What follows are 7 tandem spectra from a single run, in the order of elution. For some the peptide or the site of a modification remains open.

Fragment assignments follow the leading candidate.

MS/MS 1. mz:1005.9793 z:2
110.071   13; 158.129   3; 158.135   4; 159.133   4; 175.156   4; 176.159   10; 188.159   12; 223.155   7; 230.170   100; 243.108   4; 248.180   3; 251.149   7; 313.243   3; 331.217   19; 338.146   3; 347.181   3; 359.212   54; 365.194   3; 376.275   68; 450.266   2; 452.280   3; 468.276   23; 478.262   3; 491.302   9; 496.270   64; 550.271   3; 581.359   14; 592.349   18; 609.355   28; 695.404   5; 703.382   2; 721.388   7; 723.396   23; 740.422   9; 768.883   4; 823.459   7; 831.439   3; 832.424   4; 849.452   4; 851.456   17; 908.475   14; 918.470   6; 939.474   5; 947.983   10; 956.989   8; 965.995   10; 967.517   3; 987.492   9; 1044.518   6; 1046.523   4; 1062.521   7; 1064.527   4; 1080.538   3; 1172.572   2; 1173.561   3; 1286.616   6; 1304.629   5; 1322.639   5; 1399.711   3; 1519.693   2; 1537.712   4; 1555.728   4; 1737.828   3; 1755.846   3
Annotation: tag ion (230.170) | y1 (376.275) | b2 (496.270) | b1 (359.212) | b3 (609.355) | b4 (723.396) | a2 (468.276) | a1 (331.217) | y3 (592.349) | b5 (851.456) | b6 (908.475) | a3 (581.359) | imm(H) (110.071) | y2 (491.302) | precursor-H3PO4^2 (956.989) | int. HL (251.149) | int. HL-CO (223.155) | y4 (721.388) | a5 (823.459) | y8-H3PO4 (1062.521) | y6-H3PO4 (918.470) | a4 (695.404) | y10-H3PO4 (1304.629) | y5 (849.452) | b8-H3PO4 (1064.527) | b12-H3PO4 (1537.712) | int. NQ (243.108) | y5-NH3 (832.424) | int. HLN (365.194) | b2-H2O (478.262) | y5-H2O (831.439) | y4-H2O (703.382)
ID: (tmt)-EHLNQGSS(ph)QETDK(tmt)
Confidence in the match: probable
Could also be: (tmt)-EHLNQGS(ph)SQETDK(tmt), unlikely
The fragments leave the site open.
Theoretical neutral mass: 2009.9461 Da | Bond coverage: 11 of 12 | Residues the ladder does not order: S7-S8

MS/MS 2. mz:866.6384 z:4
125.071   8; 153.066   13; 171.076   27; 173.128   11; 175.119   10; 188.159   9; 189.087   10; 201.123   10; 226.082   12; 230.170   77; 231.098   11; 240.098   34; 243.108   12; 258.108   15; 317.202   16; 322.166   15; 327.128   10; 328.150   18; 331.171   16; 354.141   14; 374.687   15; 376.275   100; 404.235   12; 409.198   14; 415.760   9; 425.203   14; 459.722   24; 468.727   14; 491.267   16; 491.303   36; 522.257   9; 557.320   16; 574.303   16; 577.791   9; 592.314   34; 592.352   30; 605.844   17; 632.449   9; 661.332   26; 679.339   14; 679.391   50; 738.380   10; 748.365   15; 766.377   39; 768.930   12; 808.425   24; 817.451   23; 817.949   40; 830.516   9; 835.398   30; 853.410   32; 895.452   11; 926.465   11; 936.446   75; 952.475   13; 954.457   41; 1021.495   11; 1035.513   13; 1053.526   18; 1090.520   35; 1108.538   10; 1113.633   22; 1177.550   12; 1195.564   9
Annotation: y1 (376.275) | tag ion (230.170) | b8-H2O (936.446) | b8 (954.457) | b6 (766.377) | y2 (491.303) | b4 (592.314) | int. EQ-H2O (240.098) | b7 (853.410) | b7-H2O (835.398) | y3 (592.352) | int. ST-H2O (171.076) | b5-H2O (661.332) | y5 (808.425) | b9 (1053.526) | b3 (491.267) | b1 (317.202) | b4-H2O (574.303) | int. EQ (258.108) | b6-H2O (748.365) | b5 (679.339) | b9-H2O (1035.513) | y7 (952.475) | int. QN (243.108) | b2 (404.235) | y8-H3PO4 (1021.495) | y6 (895.452) | int. TV-CO (173.128) | a8 (926.465) | int. TV (201.123) | int. ST (189.087) | y9-H3PO4 (1108.538) | a6 (738.380) | y10-H3PO4 (1195.564)
ID: (tmt)-SSSTSSSTVTSSAGSEQQNQSSS(ph)GSESTDK(tmt)
Confidence in the match: likely
Could also be: (tmt)-SSSTSSSTVTSSAGSEQQNQSS(ph)SGSESTDK(tmt), unlikely
The fragments leave the site open.

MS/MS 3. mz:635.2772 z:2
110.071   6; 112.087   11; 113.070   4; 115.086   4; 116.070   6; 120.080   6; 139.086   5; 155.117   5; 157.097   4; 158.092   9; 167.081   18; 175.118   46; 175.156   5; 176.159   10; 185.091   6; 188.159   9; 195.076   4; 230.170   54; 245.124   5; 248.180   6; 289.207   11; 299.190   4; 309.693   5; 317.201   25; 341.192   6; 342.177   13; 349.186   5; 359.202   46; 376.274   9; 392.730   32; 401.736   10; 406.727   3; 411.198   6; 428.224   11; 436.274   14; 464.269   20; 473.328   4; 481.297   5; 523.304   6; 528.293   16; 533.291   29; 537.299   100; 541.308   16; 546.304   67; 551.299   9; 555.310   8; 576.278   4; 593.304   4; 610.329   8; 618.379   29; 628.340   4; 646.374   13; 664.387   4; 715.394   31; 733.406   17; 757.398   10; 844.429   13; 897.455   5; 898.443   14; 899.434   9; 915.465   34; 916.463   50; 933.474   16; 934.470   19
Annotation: tag ion (230.170) | y1 (175.118) | y3 (359.202) | b3-H3PO4 (533.291) | b1 (317.201) | b2 (464.269) | y5-H3PO4 (541.308) | a2 (436.274) | y3-NH3 (342.177) | b4-H3PO4 (646.374) | imm(R-NH3) (112.087) | a1 (289.207) | y4-H3PO4 (428.224) | y1-NH3 (158.092) | y3-H2O (341.192) | imm(F) (120.080) | y2-NH3 (245.124)
ID: (tmt)-SFS(ph)IS(ph)PSR
Confidence in the match: confident
Theoretical neutral mass: 1268.5406 Da | Bond coverage: 4 of 7 | Residues the ladder does not order: S3-S5, P6-S7

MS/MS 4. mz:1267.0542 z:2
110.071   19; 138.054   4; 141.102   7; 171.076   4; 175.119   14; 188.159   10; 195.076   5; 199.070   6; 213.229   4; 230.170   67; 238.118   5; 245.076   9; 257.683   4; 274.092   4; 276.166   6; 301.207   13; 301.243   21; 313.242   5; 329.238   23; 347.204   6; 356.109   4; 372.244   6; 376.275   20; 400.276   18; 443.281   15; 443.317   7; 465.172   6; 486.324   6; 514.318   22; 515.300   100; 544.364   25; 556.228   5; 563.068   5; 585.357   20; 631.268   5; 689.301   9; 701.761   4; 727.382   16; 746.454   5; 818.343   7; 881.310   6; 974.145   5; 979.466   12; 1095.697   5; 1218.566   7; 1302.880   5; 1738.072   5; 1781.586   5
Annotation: b3 (515.300) | tag ion (230.170) | b1 (329.238) | a1 (301.243) | imm(H) (110.071) | b2 (400.276) | b5 (727.382) | y1 (175.119) | b7 (979.466) | y5 (689.301) | y6 (818.343) | int. DPDH (465.172) | y2 (276.166) | y3 (347.204)
ID: (tmt)-VADPDHDHTGFLT(ph)EY(ph)VATR
Confidence in the match: likely
Could also be: (tmt)-VADPDHDHT(ph)GFLTEY(ph)VATR, unlikely
The fragments leave the site open.

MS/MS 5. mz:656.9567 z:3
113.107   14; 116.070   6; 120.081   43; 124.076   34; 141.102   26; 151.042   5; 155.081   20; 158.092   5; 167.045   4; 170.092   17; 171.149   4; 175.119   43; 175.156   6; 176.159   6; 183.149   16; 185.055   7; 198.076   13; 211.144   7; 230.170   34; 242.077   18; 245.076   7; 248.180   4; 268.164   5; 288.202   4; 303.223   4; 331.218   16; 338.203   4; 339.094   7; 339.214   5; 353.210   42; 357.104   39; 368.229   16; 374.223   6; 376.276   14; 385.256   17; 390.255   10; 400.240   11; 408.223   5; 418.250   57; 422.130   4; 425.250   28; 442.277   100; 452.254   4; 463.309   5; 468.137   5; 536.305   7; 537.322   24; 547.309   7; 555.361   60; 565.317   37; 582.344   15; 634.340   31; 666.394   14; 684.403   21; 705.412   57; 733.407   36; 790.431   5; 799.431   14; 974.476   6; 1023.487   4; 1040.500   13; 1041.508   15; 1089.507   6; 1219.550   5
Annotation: y4 (442.277) | y5 (555.361) | b2 (418.250) | imm(F) (120.081) | y1 (175.119) | b3 (565.317) | b5-H3PO4 (733.407) | tag ion (230.170) | b4-H3PO4 (634.340) | y4-NH3 (425.250) | a3 (537.322) | y6 (684.403) | int. GP (155.081) | y3 (385.256) | y3-NH3 (368.229) | b1 (331.218) | int. PI-CO (183.149) | y10-H3PO4 isotope (1041.508) | y6-H2O (666.394) | y7 (799.431) | y10-H3PO4 (1040.500) | b2-H2O (400.240) | a2 (390.255) | b3-H2O (547.309) | int. DE (245.076) | int. PI (211.144) | b6-H3PO4 (790.431) | y1-NH3 (158.092) | int. LGP (268.164) | a1 (303.223) | y2 (288.202)
ID: (tmt)-TSFS(ph)VGS(ph)DDELGPIR
Confidence in the match: confident
Theoretical neutral mass: 1967.8482 Da | Bond coverage: 10 of 14 | Residues the ladder does not order: S4-D8

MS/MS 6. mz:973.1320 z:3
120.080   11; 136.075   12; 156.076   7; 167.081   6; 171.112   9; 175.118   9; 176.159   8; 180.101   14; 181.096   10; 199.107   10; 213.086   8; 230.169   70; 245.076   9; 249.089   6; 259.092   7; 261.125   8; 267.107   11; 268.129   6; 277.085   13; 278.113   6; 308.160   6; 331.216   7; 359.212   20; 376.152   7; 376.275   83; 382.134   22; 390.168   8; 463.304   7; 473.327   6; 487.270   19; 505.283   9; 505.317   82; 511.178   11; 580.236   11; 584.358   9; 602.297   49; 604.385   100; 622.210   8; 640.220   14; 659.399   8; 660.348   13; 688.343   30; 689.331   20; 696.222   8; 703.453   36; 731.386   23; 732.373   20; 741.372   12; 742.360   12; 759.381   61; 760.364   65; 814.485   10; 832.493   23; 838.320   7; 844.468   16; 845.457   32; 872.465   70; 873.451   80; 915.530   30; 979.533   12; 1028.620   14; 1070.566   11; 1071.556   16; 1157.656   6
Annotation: y3 (604.385) | y1 (376.275) | y2 (505.317) | tag ion (230.169) | b6 (872.465) | b5 (759.381) | y4 (703.453) | b4 (688.343) | y6-CH4SO (915.530) | y5 (832.493) | a5 (731.386) | b1 (359.212) | b2 (487.270) | a6 (844.468) | y7-CH4SO (1028.620) | int. M(ox)E (277.085) | a4 (660.348) | b5-H2O (741.372) | b5-NH3 (742.360) | y6 (979.533) | b8 (1070.566) | int. PT-H2O (181.096) | int. PT (199.107) | y5-H2O (814.485) | int. DE (245.076) | int. PT-CO (171.112) | int. LM(ox) (261.125) | int. PTS(ph)SQD (696.222) | int. ELM(ox) (390.168) | int. M(ox)EV (376.152) | int. EE (259.092) | a1 (331.216) | y8-CH4SO (1157.656) | int. M(ox)E-CO (249.089)
ID: (tmt)-EQNSALPTS(ph)SQDEELM(ox)EVVEK(tmt)
Confidence in the match: possible
Could also be: (tmt)-EQNSALPTSS(ph)QDEELM(ox)EVVEK(tmt), possible
The fragments leave the site open.

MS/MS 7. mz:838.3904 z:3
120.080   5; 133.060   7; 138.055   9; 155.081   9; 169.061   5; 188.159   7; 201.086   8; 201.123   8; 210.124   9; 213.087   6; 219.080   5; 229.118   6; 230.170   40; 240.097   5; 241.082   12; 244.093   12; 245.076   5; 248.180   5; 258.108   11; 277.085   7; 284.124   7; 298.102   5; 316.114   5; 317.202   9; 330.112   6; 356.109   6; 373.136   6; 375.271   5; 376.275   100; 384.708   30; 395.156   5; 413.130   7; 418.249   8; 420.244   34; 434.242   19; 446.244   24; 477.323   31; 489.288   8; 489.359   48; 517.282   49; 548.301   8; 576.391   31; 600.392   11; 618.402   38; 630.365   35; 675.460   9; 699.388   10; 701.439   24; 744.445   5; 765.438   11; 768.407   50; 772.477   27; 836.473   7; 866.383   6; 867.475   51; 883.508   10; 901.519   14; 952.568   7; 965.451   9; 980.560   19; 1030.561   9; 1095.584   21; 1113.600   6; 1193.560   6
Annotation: y1 (376.275) | b3 (517.282) | y2 (489.359) | tag ion (230.170) | y3 (618.402) | b4 (630.365) | y5-CH4SO (772.477) | b2 (446.244) | y4-CH4SO (701.439) | y6-CH4SO (901.519) | y4 (765.438) | y3-H2O (600.392) | b5-H3PO4 (699.388) | b7-H3PO4 (965.451) | y7-CH4SO (1030.561) | b1 (317.202) | a2 (418.249) | a3 (489.288) | y5 (836.473) | int. DQE (373.136) | b6-H3PO4 (866.383) | b9-H3PO4 (1193.560)
ID: (tmt)-SEALS(ph)S(ph)VLDQEEAM(ox)EIK(tmt)
Confidence in the match: confident
Theoretical neutral mass: 2512.1463 Da | Bond coverage: 9 of 16 | Residues the ladder does not order: S5-E12

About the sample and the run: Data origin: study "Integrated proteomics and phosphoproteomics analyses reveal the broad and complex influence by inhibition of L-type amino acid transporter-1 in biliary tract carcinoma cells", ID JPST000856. This one is from Homo sapiens. Sample details: strain: KKU-100; material: biliary tract cancer cells; extract: IMAC phosphopeptide enrichment. Peptides were produced with trypsin as the protease. Acquired on Q Exactive.